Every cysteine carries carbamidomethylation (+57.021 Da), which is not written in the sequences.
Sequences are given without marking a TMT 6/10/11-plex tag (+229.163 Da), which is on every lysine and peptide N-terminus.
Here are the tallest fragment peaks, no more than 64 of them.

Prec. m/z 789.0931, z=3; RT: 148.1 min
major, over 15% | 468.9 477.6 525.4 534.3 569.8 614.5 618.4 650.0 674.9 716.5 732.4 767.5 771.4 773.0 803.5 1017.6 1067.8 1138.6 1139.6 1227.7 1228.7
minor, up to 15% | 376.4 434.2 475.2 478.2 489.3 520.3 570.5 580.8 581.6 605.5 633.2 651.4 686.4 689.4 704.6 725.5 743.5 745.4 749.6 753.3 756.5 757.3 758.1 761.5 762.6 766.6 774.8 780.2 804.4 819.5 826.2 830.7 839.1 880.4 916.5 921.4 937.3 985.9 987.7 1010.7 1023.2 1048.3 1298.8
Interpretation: AEHANDSLAPITLNTITAAGR
How sure: secure
PTMs: only the fixed ones; Theoretical neutral mass: 2364.2600 Da; Precursor mass error: -1.1 ppm; Bond coverage: 10 of 20; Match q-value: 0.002; Taxon: Mus musculus; Residues the ladder does not order: A1-D6, S7-L8, T15-I16, T17-A19, G20-R21
Fragment ions:
475.2: y(5)
689.4: y(7)
803.5: y(8)
916.5: y(9)
1017.6: y(10)
1227.7: y(12)
614.5: y(12) 2+
1298.8: y(13)
650.0: y(13) 2+
434.2: b(6) 2+
534.3: b(8) 2+
1138.6: b(9)
569.8: b(9) 2+
618.4: b(10) 2+
674.9: b(11) 2+
725.5: b(12) 2+
839.1: b(14) 2+
1067.8: b(19) 2+
605.5: y(12)-H2O 2+
525.4: b(8)-H2O 2+
716.5: b(12)-H2O 2+
773.0: b(13)-H2O 2+
880.4: b(15)-H2O 2+
987.7: b(17)-H2O 2+
1023.2: b(18)-H2O 2+
804.4: y(8) iso1
1139.6: b(9) iso1
1228.7: y(12) iso1

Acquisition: The origin of the sample is Mus musculus. Enzyme: trypsin. Instrument and fragmentation method: Orbitrap Fusion Lumos, CID. Fragment m/z values are accurate only to about 0.5.